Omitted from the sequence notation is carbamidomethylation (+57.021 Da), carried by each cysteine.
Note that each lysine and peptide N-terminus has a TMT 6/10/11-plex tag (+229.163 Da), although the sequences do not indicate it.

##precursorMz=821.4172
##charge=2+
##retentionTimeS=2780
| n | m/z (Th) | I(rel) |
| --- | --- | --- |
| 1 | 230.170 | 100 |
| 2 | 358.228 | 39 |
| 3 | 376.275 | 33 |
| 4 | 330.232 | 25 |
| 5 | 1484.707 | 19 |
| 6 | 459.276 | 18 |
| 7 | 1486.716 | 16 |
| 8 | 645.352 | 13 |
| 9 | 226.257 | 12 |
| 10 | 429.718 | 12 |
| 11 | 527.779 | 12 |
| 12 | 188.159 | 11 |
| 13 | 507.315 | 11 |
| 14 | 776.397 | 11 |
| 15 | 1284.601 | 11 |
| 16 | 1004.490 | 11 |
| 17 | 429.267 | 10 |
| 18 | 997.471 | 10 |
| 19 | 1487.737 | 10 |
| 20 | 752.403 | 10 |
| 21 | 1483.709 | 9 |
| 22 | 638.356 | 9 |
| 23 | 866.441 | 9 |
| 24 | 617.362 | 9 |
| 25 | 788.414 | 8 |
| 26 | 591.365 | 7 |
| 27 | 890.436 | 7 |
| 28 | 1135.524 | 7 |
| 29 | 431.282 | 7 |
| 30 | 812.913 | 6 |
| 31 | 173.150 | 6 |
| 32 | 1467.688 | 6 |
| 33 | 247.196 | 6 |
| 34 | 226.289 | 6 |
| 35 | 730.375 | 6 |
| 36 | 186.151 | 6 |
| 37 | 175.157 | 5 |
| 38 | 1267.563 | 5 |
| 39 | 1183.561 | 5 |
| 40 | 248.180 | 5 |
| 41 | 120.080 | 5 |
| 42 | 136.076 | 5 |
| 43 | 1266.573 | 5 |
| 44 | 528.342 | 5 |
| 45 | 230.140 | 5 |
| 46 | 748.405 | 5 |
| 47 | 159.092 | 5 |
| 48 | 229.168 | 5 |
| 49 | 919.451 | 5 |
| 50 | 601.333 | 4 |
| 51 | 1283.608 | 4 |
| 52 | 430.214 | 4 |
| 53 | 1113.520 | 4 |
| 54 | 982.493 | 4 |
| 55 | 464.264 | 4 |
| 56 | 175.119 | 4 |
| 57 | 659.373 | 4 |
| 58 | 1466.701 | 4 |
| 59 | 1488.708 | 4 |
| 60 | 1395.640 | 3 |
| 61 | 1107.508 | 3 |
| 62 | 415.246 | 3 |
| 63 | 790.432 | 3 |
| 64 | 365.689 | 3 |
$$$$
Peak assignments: 159.092 [immonium W]; 230.170 [whole tag]; 330.232 [a1]; 358.228 [b1]; 376.275 [y1]; 431.282 [a2]; 459.276 [b2]; 507.315 [y2]; 617.362 [a3]; 638.356 [y3]; 645.352 [b3]; 748.405 [a4]; 752.403 [y4]; 776.397 [b4]; 812.913 [precursor-NH3++]; 866.441 [y5]; 890.436 [b5]; 997.471 [y6]; 1004.490 [b6]; 1135.524 [b7]; 1183.561 [y7]; 1266.573 [b8]; 1284.601 [y8]
Assignment: QTWMNNMMK - very strong, 99%
Mods: only the fixed ones
Elemental formula: C65[13C]8H118N16[15N]2O18S3
Calculated mass: 1640.8243 Da
Precursor mass error: -2.7 ppm
Matched intensity: 58%
Backbone bonds with an ion: 8 of 8
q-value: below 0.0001
Organism: Homo sapiens
Neutral mass: 1640.820 Da

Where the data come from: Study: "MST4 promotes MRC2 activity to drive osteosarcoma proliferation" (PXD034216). The sample derives from Homo sapiens. Experimental condition: strain: SaOS-2; material: osteosarcoma cells; tmt mix: MST4 overexpression and empty vector control, three replicates each. The proteins had been digested by trypsin. The instrument in this experiment was Orbitrap Fusion; ions were fragmented by HCD.